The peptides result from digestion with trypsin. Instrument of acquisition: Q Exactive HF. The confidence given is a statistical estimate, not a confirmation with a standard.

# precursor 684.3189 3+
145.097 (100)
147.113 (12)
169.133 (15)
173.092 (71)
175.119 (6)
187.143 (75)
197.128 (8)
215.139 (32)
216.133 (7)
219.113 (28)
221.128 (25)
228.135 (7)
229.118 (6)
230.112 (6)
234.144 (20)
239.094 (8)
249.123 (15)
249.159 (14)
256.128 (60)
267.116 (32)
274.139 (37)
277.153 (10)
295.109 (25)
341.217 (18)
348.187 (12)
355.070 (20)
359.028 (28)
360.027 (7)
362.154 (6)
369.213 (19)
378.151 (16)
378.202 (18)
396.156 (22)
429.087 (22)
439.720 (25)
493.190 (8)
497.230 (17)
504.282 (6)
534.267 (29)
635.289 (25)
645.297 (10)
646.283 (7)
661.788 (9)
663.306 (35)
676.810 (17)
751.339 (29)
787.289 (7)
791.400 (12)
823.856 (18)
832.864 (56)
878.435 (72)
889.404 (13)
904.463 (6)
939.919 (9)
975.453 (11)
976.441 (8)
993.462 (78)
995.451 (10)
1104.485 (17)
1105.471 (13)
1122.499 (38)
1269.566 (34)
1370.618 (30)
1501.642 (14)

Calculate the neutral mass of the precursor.
The value is 2049.935 Da, the product of (m/z − 1.00728) and 3.

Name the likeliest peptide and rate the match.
{"TATIYMTFEN(deam)SKEWNSK": "confident"}

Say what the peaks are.
145.097 [a2+] | 993.462 [y8+] | 187.143 [internal TI-CO] | 878.435 [y7+] | 173.092 [b2+] | 256.128 [b3-H2O+] | 832.864 [y13++] | 1122.499 [y9+] | 274.139 [b3+] | 663.306 [y5+] | 1269.566 [y10+] | 267.116 [internal YM-CO] | 215.139 [internal TI] | 1370.618 [y11+] | 534.267 [y4+] | 751.339 [y12++] | 439.720 [y7++] | 635.289 [y10++] | 295.109 [internal YM] | 221.128 [internal TF-CO] | 396.156 [internal YMT] | 234.144 [y2+] | 369.213 [b4-H2O+] | 823.856 [y13-H2O++] | 378.202 [internal TIY] | 497.230 [y8++] | 676.810 [y11-H2O++] | 1104.485 [y9-H2O+] | 249.123 [internal TF] | 1501.642 [y12+] | 249.159 [internal IY-CO] | 1105.471 [y9-NH3+] | 889.404 [y14++] | 791.400 [y6+] | 147.113 [y1+] | 348.187 [y3+] | 975.453 [y16++] | 277.153 [internal IY] | 645.297 [y5-H2O+] | 939.919 [y15++] | 493.190 [internal TFEN(deam)] | 976.441 [y8-NH3+] | 197.128 [internal TI-H2O] | 216.133 [y2-H2O+] | 646.283 [y5-NH3+]

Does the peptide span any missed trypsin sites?
The number of missed sites is 1: after K12.

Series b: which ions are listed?
b2 and b3.

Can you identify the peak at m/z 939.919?
m/z 939.919 corresponds to y15++, i.e. the last 15 residues (TIYMTFENSKEWNSK), charge 2+.

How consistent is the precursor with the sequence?
The calculated m/z is 684.3191, so the error is -0.2 ppm.